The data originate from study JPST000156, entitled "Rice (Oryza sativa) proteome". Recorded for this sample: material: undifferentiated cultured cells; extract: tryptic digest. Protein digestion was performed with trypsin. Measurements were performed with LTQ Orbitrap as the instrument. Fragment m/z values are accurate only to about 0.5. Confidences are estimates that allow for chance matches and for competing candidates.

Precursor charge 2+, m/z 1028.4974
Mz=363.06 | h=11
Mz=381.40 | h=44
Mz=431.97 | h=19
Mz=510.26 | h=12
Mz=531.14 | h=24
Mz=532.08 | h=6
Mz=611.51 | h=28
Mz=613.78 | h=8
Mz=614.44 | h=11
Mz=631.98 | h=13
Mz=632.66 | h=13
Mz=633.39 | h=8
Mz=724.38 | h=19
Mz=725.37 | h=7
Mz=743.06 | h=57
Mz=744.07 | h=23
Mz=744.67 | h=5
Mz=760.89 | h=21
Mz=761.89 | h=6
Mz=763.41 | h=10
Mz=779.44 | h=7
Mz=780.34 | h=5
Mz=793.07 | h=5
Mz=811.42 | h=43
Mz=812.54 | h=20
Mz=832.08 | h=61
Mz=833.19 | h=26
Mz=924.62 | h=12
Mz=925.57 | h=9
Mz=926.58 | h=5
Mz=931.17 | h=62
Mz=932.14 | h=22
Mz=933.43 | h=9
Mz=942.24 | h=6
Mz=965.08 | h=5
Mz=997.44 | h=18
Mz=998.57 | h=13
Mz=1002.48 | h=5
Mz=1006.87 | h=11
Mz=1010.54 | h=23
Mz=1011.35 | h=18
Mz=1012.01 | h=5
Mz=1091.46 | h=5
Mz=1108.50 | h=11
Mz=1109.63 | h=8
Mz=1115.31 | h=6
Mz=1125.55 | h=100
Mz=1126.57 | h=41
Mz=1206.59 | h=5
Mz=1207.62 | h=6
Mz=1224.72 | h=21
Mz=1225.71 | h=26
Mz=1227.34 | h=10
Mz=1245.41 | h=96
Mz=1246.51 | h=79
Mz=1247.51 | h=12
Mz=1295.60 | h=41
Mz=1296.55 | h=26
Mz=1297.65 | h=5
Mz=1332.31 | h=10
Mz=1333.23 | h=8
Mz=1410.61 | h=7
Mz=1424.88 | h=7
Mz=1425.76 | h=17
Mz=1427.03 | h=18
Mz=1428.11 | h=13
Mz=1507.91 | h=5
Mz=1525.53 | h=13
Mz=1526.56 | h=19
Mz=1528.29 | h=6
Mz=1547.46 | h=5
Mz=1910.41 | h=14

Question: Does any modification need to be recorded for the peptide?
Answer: Reportable modification: yes; acetylation on the N-terminus.

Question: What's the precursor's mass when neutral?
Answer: It comes to 2054.980 Da, via (m/z − 1.00728) × 2.

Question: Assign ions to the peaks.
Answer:
  381.40 y3 +PHK
  510.26 y4 +E
  724.38 y6 +IT
  811.42 y7 +S
  924.62 y8 +L
  1125.55 y10 +SN
  1224.72 y11 +V
  1295.60 y12 +A
  1424.88 y13 +E
  1525.53 y14 +T
  763.41 y14^2+
  942.24 y17^2+ +EEV
  431.97 b3 +(ac)-MEE
  531.14 b4 +V
  631.98 b5 +T
  832.08 b7 +EA
  931.17 b8 +V
  1245.41 b11 +SNL
  1332.31 b12 +S
  363.06 y3-H2O
  1108.50 y10-NH3
  1206.59 y11-H2O
  1207.62 y11-NH3
  743.06 b6-H2O
  1115.31 b10-NH3
  1227.34 b11-H2O
  532.08 b4 13C
  725.37 y6 13C
  744.07 b6-H2O 13C
  812.54 y7 13C
  833.19 b7 13C
  925.57 y8 13C
  932.14 b8 13C
  1109.63 y10-NH3 13C
  1126.57 y10 13C
  1246.51 b11 13C
  1296.55 y12 13C
  1333.23 b12 13C

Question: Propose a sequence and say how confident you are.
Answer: (ac)-MEEVTEAVSNLSITEPHK
Estimated confidence: 99%

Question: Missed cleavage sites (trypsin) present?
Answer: No missed cleavages.